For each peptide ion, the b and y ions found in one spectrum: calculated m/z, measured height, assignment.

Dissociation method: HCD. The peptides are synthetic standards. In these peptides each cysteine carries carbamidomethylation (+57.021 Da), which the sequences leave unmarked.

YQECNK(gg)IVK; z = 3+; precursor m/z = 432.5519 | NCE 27
147.113	100 = y1
246.181	78 = y2
292.129	49 = b2
301.205	2 = y4++
359.265	51 = y3
421.172	13 = b3
438.242	6 = y6++
469.195	12 = b6++
502.763	9 = y7++
525.737	2 = b7++
566.793	5 = y8++
575.271	1 = b8++
581.202	7 = b4
601.403	18 = y4
695.245	7 = b5
715.446	12 = y5
875.477	6 = y6
937.383	10 = b6
1050.467	3 = b7

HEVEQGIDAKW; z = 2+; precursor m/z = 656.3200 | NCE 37
205.097	8 = y1
267.109	100 = b2
312.143	5 = b5++
333.192	31 = y2
340.654	5 = b6++
366.177	38 = b3
404.229	12 = y3
495.220	34 = b4
519.256	7 = y4
623.278	27 = b5
632.340	2 = y5
680.300	52 = b6
689.362	5 = y6
793.384	15 = b7
908.411	51 = b8
946.463	4 = y8
979.448	13 = b9
1045.531	6 = y9
1174.574	4 = y10

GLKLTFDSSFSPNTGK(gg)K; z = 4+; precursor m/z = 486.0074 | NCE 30
147.113	20 = y1
171.113	24 = b2
183.111	3 = y4+++
221.126	5 = y5+++
299.208	4 = b3
379.711	100 = y6++
389.251	11 = y2
412.292	14 = b4
423.227	50 = y7++
431.737	3 = b8++
446.272	26 = y3
475.253	13 = b9++
496.762	6 = y8++
513.340	31 = b5
540.278	5 = y9++
547.320	39 = y4
583.794	4 = y10++
660.408	12 = b6
661.363	24 = y5
758.416	79 = y6
775.435	18 = b7
845.448	34 = y7
862.467	7 = b8
949.499	5 = b9
992.516	3 = y8

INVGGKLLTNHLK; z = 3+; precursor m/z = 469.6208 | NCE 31
147.113	27 = y1
260.197	25 = y2
306.677	2 = y5++
327.203	1 = b3
363.219	3 = y6++
384.224	2 = b4
397.256	25 = y3
398.258	5 = b8++
441.246	3 = b5
483.808	3 = y8++
511.299	29 = y4
512.319	13 = y9++
540.830	67 = y10++
569.341	77 = b6
574.333	6 = b11++
590.364	17 = y11++
612.346	100 = y5
647.385	94 = y12++
682.425	12 = b7
725.430	100 = y6
838.515	89 = y7
1080.652	4 = y10
1147.658	3 = b11

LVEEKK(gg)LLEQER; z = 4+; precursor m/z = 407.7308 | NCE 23
175.119	11 = y1
213.160	44 = b2
216.614	6 = y3++
281.135	2 = y4++
304.162	37 = y2
318.859	1 = b7+++
337.677	6 = y5++
342.202	4 = b3
356.553	5 = b8+++
394.219	4 = y6++
399.568	8 = b9+++
421.243	7 = b6++
429.574	3 = y9+++
432.220	72 = y3
471.245	1 = b4
472.588	37 = y10+++
477.785	11 = b7++
505.611	100 = y11+++
515.288	3 = y7++
534.327	5 = b8++
561.263	58 = y4
579.336	7 = y8++
598.848	4 = b9++
599.340	4 = b5
643.857	20 = y9++
674.347	19 = y5
708.378	14 = y10++
787.431	2 = y6
841.478	2 = b6
954.562	2 = b7

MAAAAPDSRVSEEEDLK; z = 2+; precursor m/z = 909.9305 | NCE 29
147.113	20 = y1
203.085	18 = b2
260.197	84 = y2
274.122	61 = b3
345.159	48 = b4
416.196	24 = b5
504.266	12 = y4
702.336	21 = y12++
808.892	22 = y15++
871.409	15 = b9
1191.585	21 = y10
1403.665	78 = y12
1474.702	16 = y13
1559.664	100 = b15
1672.748	22 = b16

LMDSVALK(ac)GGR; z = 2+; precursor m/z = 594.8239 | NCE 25
175.119	2 = y1
232.140	2 = y2
245.132	22 = b2
289.162	26 = y3
360.159	16 = b3
447.191	10 = b4
459.267	23 = y4
472.762	3 = y9++
538.282	6 = y10++
546.259	12 = b5
572.352	31 = y5
617.296	6 = b6
643.389	100 = y6
730.380	4 = b7
742.457	19 = y7
829.489	25 = y8
900.486	5 = b8
944.516	89 = y9
1075.556	10 = y10

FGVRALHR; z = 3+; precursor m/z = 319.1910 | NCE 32
175.119	90 = y1
312.178	17 = y2
326.704	8 = y5++
376.238	7 = y6++
404.749	100 = y7++
425.262	15 = y3
496.299	35 = y4
652.400	7 = y5

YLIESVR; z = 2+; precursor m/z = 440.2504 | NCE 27
175.119	4 = y1
277.155	25 = b2
302.177	3 = y5++
361.219	10 = y3
490.262	29 = y4
603.346	100 = y5
716.430	14 = y6

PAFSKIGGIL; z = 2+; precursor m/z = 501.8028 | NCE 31
132.102	30 = y1
169.097	100 = b2
245.186	7 = y2
316.166	14 = b3
379.713	7 = b8++
403.198	6 = b4
436.255	6 = b9++
472.313	6 = y5
531.293	10 = b5
600.408	13 = y6
644.377	7 = b6
687.440	43 = y7
701.398	3 = b7
758.420	22 = b8
834.508	90 = y8
871.504	17 = b9
905.545	62 = y9

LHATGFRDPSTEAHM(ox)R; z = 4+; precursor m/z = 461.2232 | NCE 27
175.119	11 = y1
230.110	11 = y3++
251.150	79 = b2
265.629	26 = y4++
322.154	9 = y2
322.187	13 = b3
380.674	6 = y6++
424.190	4 = y7++
449.730	13 = b8++
459.213	21 = y3
472.716	26 = y8++
473.886	4 = y12+++
498.257	4 = b9++
507.580	19 = b14+++
530.250	17 = y4
531.248	100 = y14+++
541.773	9 = b10++
576.934	36 = y15+++
592.296	9 = b11++
656.818	15 = b12++
659.293	9 = y5
692.336	6 = b13++
710.325	21 = y12++
760.341	4 = y6
760.849	9 = y13++
847.373	2 = y7

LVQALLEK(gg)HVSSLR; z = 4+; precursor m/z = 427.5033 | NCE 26
175.119	4 = y1
213.160	26 = b2
281.171	2 = y5++
341.218	20 = b3
349.701	10 = y6++
375.235	7 = y3
394.891	13 = y9+++
412.255	30 = b4
432.586	10 = y10+++
456.265	4 = y11+++
462.267	39 = y4
470.770	39 = y7++
473.937	11 = b12+++
498.951	18 = y12+++
525.340	11 = b5
531.974	19 = y13+++
535.291	65 = y8++
561.336	20 = y5
573.835	4 = b9++
591.833	100 = y9++
648.375	44 = y10++
683.894	69 = y11++
698.394	18 = y6
747.923	7 = y12++
940.532	2 = y7
1069.575	2 = y8

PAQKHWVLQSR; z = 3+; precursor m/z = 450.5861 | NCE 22
169.097	18 = b2
281.658	9 = b5++
297.156	9 = b3
374.698	41 = b6++
390.210	23 = y3
394.724	18 = y6++
424.232	68 = b7++
425.251	14 = b4
463.254	32 = y7++
480.774	18 = b8++
503.294	82 = y4
527.301	18 = y8++
544.804	5 = b9++
562.310	9 = b5
591.331	45 = y9++
602.362	50 = y5
626.849	100 = y10++
788.441	23 = y6
925.500	5 = y7